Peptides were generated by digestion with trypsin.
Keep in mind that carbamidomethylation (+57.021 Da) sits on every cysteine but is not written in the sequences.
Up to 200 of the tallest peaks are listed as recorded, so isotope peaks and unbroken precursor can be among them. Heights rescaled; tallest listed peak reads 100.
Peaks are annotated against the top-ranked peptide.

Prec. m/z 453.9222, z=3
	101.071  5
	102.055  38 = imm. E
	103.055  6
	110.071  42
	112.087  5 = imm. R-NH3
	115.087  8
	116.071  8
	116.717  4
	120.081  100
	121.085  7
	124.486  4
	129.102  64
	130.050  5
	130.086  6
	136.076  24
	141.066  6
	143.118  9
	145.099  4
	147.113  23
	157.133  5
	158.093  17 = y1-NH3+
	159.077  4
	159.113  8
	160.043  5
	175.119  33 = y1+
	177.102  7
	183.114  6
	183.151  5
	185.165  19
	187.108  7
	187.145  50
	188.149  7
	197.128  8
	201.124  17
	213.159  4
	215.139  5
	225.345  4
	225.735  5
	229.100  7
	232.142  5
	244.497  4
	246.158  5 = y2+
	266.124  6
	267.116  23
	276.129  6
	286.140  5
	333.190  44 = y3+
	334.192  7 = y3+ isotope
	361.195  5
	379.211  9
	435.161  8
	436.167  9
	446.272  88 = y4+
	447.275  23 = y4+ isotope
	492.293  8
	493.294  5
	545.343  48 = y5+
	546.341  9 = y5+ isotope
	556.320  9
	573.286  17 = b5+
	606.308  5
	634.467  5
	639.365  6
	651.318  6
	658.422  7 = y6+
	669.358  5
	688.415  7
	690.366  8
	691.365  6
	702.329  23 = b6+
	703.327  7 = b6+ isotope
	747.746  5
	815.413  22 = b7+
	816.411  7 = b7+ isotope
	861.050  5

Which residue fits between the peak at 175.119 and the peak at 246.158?
gap=71.039; residue=alanine (A); residue mass=71.037

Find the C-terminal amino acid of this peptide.
R, arginine.

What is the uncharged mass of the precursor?
1358.745 Da, which is the difference m/z − 1.00728 multiplied by 3.

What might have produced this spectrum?
KSEDLEIVLSAR
Assignment confidence: confident, 99%